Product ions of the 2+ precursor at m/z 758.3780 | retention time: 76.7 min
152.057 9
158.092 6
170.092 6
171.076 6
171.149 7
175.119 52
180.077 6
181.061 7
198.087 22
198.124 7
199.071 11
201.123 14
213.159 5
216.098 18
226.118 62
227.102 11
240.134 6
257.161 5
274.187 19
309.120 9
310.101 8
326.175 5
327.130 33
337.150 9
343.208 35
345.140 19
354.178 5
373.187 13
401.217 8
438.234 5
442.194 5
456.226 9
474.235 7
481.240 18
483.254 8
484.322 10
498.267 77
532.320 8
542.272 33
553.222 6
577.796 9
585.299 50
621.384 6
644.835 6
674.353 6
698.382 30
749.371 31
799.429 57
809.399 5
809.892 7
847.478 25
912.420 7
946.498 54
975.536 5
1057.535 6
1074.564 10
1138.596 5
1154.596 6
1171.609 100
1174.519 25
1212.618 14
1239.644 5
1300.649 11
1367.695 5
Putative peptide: QSEPQFTLSPPER
ID confidence: 99%
Mods: none | Elemental formula: C66H102N18O23 | Calculated monoisotopic mass: 1514.7365 Da | Precursor error: +3.2 ppm | Matched intensity: 69% | Bonds covered: 10 of 12 | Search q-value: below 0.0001 | Protein: Transglycosylase, Slt family (SPO3555, Q5LMK8) | Residues: 102-114 | Measured neutral mass: 1514.741 Da | Stretches of unproven order: Q1-S2, P11-E12
Explained peaks: 175.119 is y1; 401.217 is y3; 498.267 is y4; 585.299 is y5; 698.382 is y6; 799.429 is y7; 946.498 is y8; 1074.564 is y9; 1171.609 is y10; 1300.649 is y11; 216.098 is b2; 345.140 is b3; 442.194 is b4; 158.092 is y1-NH3; 481.240 is y4-NH3; 1057.535 is y9-NH3; 577.796 is y10-NH3 2+; 198.087 is b2-H2O; 199.071 is b2-NH3; 327.130 is b3-H2O; 553.222 is b5-NH3; 749.371 is precursor-H2O 2+; 198.124 is PQ-CO internal; 201.123 is LS internal; 226.118 is PQ internal; 227.102 is EP internal; 373.187 is PQF internal; 474.235 is PQFT internal; 674.353 is PQFTLS internal
Probably co-isolated: AEKPGQALLQTYQPEHPVIR (3+, m/z 759.08): 483.254 is b5; 484.322 is y4; 621.384 is y5; 847.478 is y7; 975.536 is y8; 1138.596 is y9; 1239.644 is y10

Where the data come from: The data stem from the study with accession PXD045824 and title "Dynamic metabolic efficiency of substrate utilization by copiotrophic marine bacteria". Organisms in this study: Alteromonas macleodii and Ruegeria pomeroyi DSS-3. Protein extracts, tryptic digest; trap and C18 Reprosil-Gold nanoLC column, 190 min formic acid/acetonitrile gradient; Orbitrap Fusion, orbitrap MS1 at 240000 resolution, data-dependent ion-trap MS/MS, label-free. Experimental condition: strain: DSS-3; material: cells; medium: glucose + acetate. The proteins underwent trypsin digestion. Data were collected on Orbitrap Fusion.